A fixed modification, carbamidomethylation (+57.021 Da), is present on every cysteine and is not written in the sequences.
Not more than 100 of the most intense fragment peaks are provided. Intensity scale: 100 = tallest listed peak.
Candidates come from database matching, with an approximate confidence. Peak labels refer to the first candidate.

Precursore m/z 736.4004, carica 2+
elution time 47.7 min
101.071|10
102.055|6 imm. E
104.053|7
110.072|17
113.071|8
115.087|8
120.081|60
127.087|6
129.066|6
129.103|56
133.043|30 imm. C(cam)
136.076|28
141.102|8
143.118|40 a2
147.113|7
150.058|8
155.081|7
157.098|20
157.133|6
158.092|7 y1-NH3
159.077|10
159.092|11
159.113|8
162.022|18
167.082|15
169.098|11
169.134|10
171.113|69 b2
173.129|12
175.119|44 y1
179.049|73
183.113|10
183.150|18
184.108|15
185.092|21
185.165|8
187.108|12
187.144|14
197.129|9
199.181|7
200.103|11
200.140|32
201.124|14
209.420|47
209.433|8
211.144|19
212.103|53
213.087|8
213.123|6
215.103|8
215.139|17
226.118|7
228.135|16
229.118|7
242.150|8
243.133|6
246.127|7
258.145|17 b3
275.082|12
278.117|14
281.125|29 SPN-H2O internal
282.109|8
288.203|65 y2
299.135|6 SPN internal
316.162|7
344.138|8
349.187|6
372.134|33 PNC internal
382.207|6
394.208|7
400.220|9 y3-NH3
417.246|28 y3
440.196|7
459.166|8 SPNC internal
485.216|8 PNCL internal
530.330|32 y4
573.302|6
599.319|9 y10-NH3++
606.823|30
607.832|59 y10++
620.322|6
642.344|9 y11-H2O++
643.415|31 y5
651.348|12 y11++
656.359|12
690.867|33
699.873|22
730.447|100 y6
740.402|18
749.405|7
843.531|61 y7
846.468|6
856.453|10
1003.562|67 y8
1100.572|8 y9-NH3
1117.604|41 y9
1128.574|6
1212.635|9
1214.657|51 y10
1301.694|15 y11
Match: VASPNCLSLLELR
Reliability: near certain, 99%
Not ruled out: none
Modified residues: only the fixed ones | Molecular formula: C63H110N18O20S | Intensity explained: 46% | Backbone bonds with an ion: 11 of 12 | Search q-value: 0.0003 | Order not fixed by the main ion series: V1-A2

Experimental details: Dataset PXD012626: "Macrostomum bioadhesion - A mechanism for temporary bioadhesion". organism=Macrostomum lignano. Recorded for this sample: strain: DV1. The digesting enzyme was trypsin. Setup: Q Exactive, HCD.